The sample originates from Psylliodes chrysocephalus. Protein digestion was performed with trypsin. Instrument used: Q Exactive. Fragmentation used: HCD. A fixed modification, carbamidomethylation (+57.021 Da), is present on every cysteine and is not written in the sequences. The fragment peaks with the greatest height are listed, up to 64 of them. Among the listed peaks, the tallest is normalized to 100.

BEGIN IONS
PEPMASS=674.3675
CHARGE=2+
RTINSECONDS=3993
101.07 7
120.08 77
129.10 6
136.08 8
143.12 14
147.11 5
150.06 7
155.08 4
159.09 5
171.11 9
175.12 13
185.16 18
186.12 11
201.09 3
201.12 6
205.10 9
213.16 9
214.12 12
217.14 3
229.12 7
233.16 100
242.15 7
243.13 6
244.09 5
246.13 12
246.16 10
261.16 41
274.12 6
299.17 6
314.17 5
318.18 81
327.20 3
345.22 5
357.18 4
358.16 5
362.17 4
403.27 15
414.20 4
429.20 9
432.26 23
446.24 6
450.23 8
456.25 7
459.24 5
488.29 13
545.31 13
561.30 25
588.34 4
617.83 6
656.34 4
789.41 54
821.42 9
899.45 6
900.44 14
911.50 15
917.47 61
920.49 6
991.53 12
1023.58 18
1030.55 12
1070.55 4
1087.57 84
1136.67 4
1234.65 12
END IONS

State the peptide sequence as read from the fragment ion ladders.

From precursor m/z 674.3675 and charge 2+, the neutral mass comes to 1346.720 Da.

The y-ion series, read from the C-terminus, with a start of 19.018 (water plus a proton):
y1 175.12: +156.10 = R
y2 246.16: +71.04 = A
y3 345.22: +99.06 = V
y4 432.26: +87.04 = S
y5 561.30: +129.04 = E
y7 789.41: +228.11 = a gap that may be D + L/I, or E + V, or M + P (this step gives no order)
y8 917.47: +128.06 = Q
y9 1030.55: +113.08 = L/I
y10 1087.57: +57.02 = G
y11 1234.65: +147.08 = F
Intact peptide (MH+) less the final y ion: 113.08 = L/I

The b series goes from the N-terminus, and its starting value is a proton (1.007):
b2 261.16: +260.15 = a gap that may be F + L/I (this step gives no order)
b3 318.18: +57.02 = G

Combined: LFGLQ[228.11]ESVAR. These steps give only the mass of each gap. Mass does not tell L from I, so L stands for either.

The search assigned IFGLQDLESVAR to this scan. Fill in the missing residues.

DL weighs 228.111, for the gap of 228.11.
Whole peptide: calculated 1346.719 Da, measured 1346.720.

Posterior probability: 0.99
Assigned peaks:
233.16	a2
1087.57	y10
318.18	b3
120.08	immonium F
917.47	y8
789.41	y7
261.16	b2
561.30	y5
432.26	y4
143.12	int. GL-28
900.44	y8-17
175.12	y1
1030.55	y9
1234.65	y11
246.16	y2
171.11	int. GL
205.10	int. FG
450.23	y8-18^2
101.07	immonium Q
229.12	int. DL
242.15	int. LQ
201.12	int. DL-28
899.45	b8-17
446.24	int. FGLQ
243.13	int. LE
617.83	y11^2
299.17	int. GLQ
244.09	int. QD
345.22	y3
459.24	y8^2
358.16	int. DLE
414.20	int. GLQD
656.34	b6-18
1070.55	y10-17
357.18	int. LQD